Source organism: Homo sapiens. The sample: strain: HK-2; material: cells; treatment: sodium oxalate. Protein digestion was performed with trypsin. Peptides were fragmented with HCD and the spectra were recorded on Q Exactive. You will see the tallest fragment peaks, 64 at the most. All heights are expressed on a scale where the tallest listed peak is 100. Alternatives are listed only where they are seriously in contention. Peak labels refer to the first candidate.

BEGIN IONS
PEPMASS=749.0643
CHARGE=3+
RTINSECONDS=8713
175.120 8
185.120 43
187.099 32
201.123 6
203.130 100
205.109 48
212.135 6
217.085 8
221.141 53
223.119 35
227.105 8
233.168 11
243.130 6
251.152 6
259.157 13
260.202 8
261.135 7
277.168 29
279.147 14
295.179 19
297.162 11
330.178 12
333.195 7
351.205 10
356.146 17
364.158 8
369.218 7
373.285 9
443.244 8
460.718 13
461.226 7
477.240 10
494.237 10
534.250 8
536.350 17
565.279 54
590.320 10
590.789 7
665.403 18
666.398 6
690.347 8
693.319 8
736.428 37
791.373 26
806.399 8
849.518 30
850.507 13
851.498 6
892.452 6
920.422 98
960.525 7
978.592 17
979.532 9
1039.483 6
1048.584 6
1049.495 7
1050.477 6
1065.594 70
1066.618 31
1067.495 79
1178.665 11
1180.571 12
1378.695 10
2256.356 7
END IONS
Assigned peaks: internal-IS 201.123, internal-SE 217.085, internal-PE 227.105, b2 251.152, y2 260.202, y5++ 333.195, internal-PEE 356.146, y3 373.285, b8++ 460.718, internal-EFIS 477.240, b4 494.237, b9++ 534.250, y4 536.350, b5 565.279, b10++ 590.789, y5 665.403, y6 736.428, b7 791.373, y7 849.518, b8 920.422, y9-NH3 1048.584, b9-H2O 1049.495, b9-NH3 1050.477, y9 1065.594, b9 1067.495, y10 1178.665, b10 1180.571
Best match: HIQDAPEEFISELAEYLIK
Assignment confidence: 0.90
Alternative assignments: none
Chemical formula: C103H157N23O33
Calculated monoisotopic mass: 2244.1314 Da
Mass error: +17.6 ppm
Backbone bonds with an ion: 13 of 18
Order taken from the database: H1-I2, Q3-D4, P6-E7, S11-E12, I18-K19